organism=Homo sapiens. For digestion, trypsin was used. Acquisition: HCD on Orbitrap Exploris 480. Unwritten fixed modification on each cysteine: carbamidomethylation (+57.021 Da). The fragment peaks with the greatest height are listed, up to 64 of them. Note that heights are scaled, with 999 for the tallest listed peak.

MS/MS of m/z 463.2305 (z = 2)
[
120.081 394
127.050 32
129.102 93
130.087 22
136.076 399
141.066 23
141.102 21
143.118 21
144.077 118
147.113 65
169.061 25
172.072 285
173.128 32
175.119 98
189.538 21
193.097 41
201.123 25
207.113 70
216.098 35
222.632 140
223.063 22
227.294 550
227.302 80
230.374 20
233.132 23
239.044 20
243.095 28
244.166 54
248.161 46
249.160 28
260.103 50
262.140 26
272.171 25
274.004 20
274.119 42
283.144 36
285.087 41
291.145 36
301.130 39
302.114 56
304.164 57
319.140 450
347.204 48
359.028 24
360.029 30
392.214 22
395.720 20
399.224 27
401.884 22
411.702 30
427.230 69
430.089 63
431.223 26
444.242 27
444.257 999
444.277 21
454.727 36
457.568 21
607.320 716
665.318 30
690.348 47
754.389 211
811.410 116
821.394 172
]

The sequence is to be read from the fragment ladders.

Precursor m/z 463.2305, charge 2+, neutral mass 924.446 Da.

y ions, from the C-terminus, starting at water plus a proton (19.018):
y1 175.119: +156.101 = R
y3 347.204: +172.085 = a gap that could be A + T
y4 444.257: +97.053 = P
y5 607.320: +163.063 = Y
y6 754.389: +147.069 = F
y7 811.410: +57.021 = G
Final y -> MH+: 114.04 = N

b series, N-terminal residue first, counted from a proton (1.007):
b2 172.072: +171.065 = a gap that could be G + N
b3 319.140: +147.068 = F

Putting the steps together: NGFYP(172.085 Da)R. This is not a full sequence.

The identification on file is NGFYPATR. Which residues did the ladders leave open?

- AT: calculated 172.085, observed 172.085
Calculated mass 924.445 Da; observed 924.446 Da.

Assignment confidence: confident
Peaks accounted for: y1+ (175.12); y3+ (347.20); y4+ (444.26); y4++ (222.63); y5+ (607.32); y5++ (304.16); y6+ (754.39); y7+ (811.41); b2+ (172.07); b3+ (319.14); y4-NH3+ (427.23); b3-H2O+ (301.13); b3-NH3+ (302.11); a2+ (144.08); a3+ (291.15); Imm-F (120.08); Imm-Y (136.08)